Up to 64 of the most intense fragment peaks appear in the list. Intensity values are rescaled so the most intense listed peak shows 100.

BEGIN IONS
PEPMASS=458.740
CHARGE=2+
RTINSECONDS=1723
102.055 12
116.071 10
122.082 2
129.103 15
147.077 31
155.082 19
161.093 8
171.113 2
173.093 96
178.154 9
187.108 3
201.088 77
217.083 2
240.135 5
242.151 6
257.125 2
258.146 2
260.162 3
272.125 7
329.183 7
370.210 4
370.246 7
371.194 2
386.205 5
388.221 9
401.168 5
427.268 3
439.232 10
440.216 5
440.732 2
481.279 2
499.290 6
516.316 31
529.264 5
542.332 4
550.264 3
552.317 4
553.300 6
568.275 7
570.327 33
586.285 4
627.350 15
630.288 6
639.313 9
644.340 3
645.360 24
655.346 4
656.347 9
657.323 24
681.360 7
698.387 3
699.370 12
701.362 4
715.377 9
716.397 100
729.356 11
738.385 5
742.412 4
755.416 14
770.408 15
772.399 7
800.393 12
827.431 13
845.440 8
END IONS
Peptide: AEAEKQLQ
Chance of being right: 0.45
Not ruled out: AEAEKQLGA (prob. 0.45)
Ion assignments for the leading candidate: 147.08 (y(1)) | 260.16 (y(2)) | 388.22 (y(3)) | 516.32 (y(4)) | 645.36 (y(5)) | 716.40 (y(6)) | 845.44 (y(7)) | 201.09 (b(2)) | 272.13 (b(3)) | 401.17 (b(4)) | 529.26 (b(5)) | 657.32 (b(6)) | 770.41 (b(7)) | 242.15 (y(2)-H2O) | 370.21 (y(3)-H2O) | 371.19 (y(3)-NH3) | 499.29 (y(4)-NH3) | 627.35 (y(5)-H2O) | 698.39 (y(6)-H2O) | 699.37 (y(6)-NH3) | 827.43 (y(7)-H2O) | 639.31 (b(6)-H2O) | 173.09 (a(2)) | 742.41 (a(7)) | 240.14 (internal EK-H2O) | 258.15 (internal EK) | 329.18 (internal AEK) | 370.25 (internal KQL) | 386.21 (internal EKQ) | 102.06 (imm. E)

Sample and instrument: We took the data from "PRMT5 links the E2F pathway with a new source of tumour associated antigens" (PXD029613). Taxonomy: Homo sapiens. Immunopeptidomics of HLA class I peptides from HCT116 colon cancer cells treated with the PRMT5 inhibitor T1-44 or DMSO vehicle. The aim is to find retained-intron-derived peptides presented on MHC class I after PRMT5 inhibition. Sample conditions: strain: HCT116; material: colon cancer cells. Enzyme field: none; sample not digested. These spectra were measured on Orbitrap Fusion Lumos.